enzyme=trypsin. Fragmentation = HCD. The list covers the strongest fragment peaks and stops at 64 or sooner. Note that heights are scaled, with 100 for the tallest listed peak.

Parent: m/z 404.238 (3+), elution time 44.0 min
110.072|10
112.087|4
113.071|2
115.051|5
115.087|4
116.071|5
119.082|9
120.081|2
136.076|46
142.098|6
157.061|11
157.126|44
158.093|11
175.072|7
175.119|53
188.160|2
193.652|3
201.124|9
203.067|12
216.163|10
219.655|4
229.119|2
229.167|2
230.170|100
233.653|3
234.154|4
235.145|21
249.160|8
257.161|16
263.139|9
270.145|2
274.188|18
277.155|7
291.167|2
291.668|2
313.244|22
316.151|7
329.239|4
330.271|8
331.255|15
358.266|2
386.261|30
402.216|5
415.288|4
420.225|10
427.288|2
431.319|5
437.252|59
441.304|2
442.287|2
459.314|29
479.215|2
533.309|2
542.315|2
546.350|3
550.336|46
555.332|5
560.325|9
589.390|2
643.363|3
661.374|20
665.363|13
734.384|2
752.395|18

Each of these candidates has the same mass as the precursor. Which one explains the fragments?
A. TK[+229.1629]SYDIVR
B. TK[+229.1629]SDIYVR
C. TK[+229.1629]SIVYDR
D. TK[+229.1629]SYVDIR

(B)
The b and y ion matches total 7 for A, 10 for B, 6 for C and 6 for D.

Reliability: confident, 99%
Ions assigned: 112.087 (R-NH3 immonium), 136.076 (Y immonium), 158.093 (y(1)-NH3), 175.072 (internal SD-CO), 175.119 (y(1)), 201.124 (internal DI-CO), 203.067 (internal SD), 229.119 (internal DI), 230.170 (tag ion), 235.145 (internal YV-CO), 249.160 (internal IY-CO), 257.161 (y(2)-NH3), 263.139 (internal YV), 274.188 (y(2)), 277.155 (internal IY), 316.151 (internal SDI), 420.225 (y(3)-NH3), 431.319 (a(2)), 437.252 (y(3)), 441.304 (b(2)-H2O), 442.287 (b(2)-NH3), 459.314 (b(2)), 479.215 (internal SDIY), 533.309 (y(4)-NH3), 542.315 (internal K[+229.1629]SD-H2O), 546.350 (b(3)), 550.336 (y(4)), 555.332 (y(7)++), 560.325 (internal K[+229.1629]SD), 643.363 (b(4)-H2O), 661.374 (b(4)), 665.363 (y(5)), 734.384 (y(6)-H2O), 752.395 (y(6))